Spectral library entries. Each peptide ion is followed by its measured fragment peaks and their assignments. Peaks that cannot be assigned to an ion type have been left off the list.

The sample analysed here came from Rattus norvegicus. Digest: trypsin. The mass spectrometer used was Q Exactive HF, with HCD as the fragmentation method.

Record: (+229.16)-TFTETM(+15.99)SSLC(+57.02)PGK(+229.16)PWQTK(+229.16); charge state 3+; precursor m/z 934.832
230.171 24 tag ion
331.220 5 b1
376.277 12 y1
477.327 4 y2
605.382 4 y3
700.429 18 y8 2+
708.380 6 b4
780.442 7 y9 2+
809.431 4 b5
888.515 32 y5
913.505 100 precursor-CH4SO 3+
929.170 4 precursor-NH3 3+
957.994 13 b13 2+
1399.845 7 y8
1559.882 3 y9
How sure: secure, 99%

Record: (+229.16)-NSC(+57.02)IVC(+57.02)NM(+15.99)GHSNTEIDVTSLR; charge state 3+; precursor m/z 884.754
110.072 30 immonium H
133.043 6 immonium C(cam)
175.119 26 y1
230.172 22 tag ion
288.203 7 y2
344.214 8 b1
476.283 13 y4
575.353 51 y5
591.275 10 b3
676.361 8 a4
686.342 20 y12 2+
690.382 17 y6
704.361 23 b4
709.813 9 b10 2+
753.331 6 b11 2+
803.438 43 b5
810.351 8 b12 2+
863.423 100 precursor-CH4SO 3+
879.081 36 precursor-NH3 3+
925.392 6 b14 2+
932.503 15 y8
963.461 11 b6
1033.557 17 y9
1039.450 8 b16 2+
1049.504 6 a7
1077.503 13 b7
1147.601 23 y10
1216.608 5 y11-H2O
1224.541 7 b8
1234.632 58 y11
1281.563 12 b9
1428.707 14 y13
How sure: secure, 99%

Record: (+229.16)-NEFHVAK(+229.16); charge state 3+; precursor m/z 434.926
110.072 100 immonium H
120.081 14 immonium F
230.171 24 tag ion
344.211 3 b1
376.276 27 y1
379.196 11 b4 2+
445.259 5 a2
447.315 48 y2
473.257 28 b2
546.382 25 y3
592.330 6 a3
620.326 43 b3
757.380 7 b4
How sure: secure, 99%

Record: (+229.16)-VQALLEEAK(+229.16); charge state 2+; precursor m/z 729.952
230.171 100 tag ion
301.246 17 a1
329.239 43 b1
376.276 66 y1
447.316 22 y2
457.299 12 b2
528.339 12 b3
576.361 10 y3
641.424 17 b4
705.402 8 y4
721.443 9 precursor-NH3 2+
754.509 14 b5
818.495 20 y5
883.553 11 b6
931.572 11 y6
1130.663 15 y8
How sure: secure, 99%

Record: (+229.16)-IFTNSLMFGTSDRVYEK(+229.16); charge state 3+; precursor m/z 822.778
120.081 19 immonium F
136.076 11 immonium Y
230.171 100 tag ion
315.259 29 a1
343.255 51 b1
376.276 49 y1
462.279 59 y5 2+
490.322 20 b2
591.367 8 b3
668.387 24 y3
705.411 10 b4
767.451 23 y4
792.448 14 b5
816.777 20 precursor-H2O 3+
850.442 14 b13 2+
905.534 20 b6
989.006 16 y15 2+
1036.573 16 b7
1062.538 46 y16 2+
1183.645 10 b8
1543.762 11 b12
1544.785 12 y11-NH3
1561.808 9 y11
How sure: secure, 99%